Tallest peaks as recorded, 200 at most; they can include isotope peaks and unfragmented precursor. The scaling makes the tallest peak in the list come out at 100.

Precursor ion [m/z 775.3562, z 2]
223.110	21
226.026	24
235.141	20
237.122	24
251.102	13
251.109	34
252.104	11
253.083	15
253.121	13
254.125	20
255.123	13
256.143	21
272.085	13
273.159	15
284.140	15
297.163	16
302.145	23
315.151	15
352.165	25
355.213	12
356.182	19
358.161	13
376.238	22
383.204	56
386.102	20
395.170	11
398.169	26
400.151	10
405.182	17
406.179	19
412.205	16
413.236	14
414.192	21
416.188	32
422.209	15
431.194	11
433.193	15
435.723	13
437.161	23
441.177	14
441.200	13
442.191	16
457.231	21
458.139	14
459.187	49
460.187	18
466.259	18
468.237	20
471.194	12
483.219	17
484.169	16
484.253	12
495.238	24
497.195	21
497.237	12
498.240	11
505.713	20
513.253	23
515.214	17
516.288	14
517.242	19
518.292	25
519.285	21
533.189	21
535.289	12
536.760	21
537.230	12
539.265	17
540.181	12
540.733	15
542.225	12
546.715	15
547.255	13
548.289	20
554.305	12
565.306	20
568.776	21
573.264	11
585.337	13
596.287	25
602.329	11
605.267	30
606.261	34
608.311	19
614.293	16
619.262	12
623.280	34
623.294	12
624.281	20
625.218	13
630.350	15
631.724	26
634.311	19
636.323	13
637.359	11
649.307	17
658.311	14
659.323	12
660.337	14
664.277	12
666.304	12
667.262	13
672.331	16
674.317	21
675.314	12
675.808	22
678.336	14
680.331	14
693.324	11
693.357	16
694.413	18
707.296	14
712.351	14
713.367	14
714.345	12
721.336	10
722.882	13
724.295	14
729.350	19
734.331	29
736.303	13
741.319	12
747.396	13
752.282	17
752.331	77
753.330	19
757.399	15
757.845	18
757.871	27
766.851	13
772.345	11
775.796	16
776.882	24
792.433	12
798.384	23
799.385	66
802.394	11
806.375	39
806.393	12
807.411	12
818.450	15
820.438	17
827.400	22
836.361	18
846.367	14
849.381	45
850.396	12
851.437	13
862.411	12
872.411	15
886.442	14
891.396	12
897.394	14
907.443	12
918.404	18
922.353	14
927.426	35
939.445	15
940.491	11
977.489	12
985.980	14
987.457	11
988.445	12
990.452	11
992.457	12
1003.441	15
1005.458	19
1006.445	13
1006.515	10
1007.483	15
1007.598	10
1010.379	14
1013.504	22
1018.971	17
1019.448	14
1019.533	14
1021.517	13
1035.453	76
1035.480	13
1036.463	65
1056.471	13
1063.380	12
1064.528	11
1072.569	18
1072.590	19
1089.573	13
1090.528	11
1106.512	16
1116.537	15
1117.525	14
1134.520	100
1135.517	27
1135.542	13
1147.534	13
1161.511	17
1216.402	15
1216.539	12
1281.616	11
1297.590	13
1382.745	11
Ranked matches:
1) QAEFFEPWVYSF, probability 60%
2) anything else, probability 40%
Interpreted peaks: y2 at 253.12, y3-H2O at 398.17, y3 at 416.19, b4-NH3 at 459.19, b4-NH3 isotope at 460.19, y4-H2O at 497.24, b5-H2O at 605.27, b5-NH3 at 606.26, b5 at 623.28, b5 isotope at 624.28, b6 at 752.33, b6 isotope at 753.33, precursor-NH3++ at 766.85, y6 at 798.38, b7 at 849.38, y7 at 927.43, b8 at 1035.45, b8 isotope at 1036.46, y8-H2O at 1056.47, b9-H2O at 1116.54, b9 at 1134.52, b9 isotope at 1135.52, b10 at 1297.59

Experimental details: Material from Homo sapiens was analysed. Enzyme used for proteolysis: trypsin. Note that the instrument was timsTOF Pro.